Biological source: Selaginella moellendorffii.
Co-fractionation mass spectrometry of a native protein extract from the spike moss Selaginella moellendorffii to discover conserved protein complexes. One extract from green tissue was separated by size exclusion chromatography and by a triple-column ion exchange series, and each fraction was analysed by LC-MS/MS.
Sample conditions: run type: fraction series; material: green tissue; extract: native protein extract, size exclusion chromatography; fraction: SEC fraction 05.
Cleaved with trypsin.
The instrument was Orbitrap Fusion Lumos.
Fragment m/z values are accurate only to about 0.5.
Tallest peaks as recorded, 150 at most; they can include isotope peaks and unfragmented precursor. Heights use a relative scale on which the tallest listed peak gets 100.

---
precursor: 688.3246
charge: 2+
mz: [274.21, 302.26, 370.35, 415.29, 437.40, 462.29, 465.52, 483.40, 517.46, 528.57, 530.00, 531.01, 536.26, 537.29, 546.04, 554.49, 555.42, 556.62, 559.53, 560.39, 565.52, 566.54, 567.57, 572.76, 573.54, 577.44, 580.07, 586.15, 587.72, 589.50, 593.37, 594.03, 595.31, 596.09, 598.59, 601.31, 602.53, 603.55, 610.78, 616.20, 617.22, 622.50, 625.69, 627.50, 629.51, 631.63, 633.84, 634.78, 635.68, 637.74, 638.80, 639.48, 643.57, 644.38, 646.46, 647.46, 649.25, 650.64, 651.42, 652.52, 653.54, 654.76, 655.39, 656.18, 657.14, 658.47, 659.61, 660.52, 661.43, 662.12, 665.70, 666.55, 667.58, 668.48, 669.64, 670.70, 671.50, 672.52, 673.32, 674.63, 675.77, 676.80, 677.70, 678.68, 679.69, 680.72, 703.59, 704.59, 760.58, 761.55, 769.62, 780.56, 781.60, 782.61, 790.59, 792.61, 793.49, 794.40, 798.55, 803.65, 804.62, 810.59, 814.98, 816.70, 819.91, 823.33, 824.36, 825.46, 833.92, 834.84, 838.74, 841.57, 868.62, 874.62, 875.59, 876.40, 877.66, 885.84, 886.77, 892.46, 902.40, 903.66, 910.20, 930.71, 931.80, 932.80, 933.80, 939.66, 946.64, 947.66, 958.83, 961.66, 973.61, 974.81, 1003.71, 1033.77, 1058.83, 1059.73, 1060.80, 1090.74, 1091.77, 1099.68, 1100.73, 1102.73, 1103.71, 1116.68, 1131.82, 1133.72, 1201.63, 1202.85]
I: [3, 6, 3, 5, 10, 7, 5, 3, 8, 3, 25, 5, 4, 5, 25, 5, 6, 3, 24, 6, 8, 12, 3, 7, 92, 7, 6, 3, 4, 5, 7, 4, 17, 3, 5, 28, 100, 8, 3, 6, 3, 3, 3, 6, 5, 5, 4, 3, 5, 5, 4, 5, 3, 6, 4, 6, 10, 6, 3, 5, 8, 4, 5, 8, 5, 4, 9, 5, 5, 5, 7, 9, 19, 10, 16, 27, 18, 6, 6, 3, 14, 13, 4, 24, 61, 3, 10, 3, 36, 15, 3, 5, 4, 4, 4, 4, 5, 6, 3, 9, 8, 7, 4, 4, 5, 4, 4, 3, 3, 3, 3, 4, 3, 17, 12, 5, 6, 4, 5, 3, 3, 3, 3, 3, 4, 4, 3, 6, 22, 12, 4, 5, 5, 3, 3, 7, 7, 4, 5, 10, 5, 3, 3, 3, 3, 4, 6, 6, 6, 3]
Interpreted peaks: 437.40 [y3], 517.46 [y8^2+], 546.04 [y9^2+], 566.54 [y4], 567.57 [y4 M+1], 602.53 [y10^2+], 679.69 [parent-H2O^2+], 703.59 [y5], 704.59 [y5 M+1], 760.58 [y6], 761.55 [y6 M+1], 810.59 [b8], 939.66 [b9], 946.64 [y7], 947.66 [y7 M+1], 1090.74 [y9], 1091.77 [y9 M+1], 1102.73 [b10], 1201.63 [b11]
Proposed peptide: GDLGSWGHEYVR (99%)
Modifications: none; Chemical formula: C61H86N18O19; Share of listed intensity explained: 28%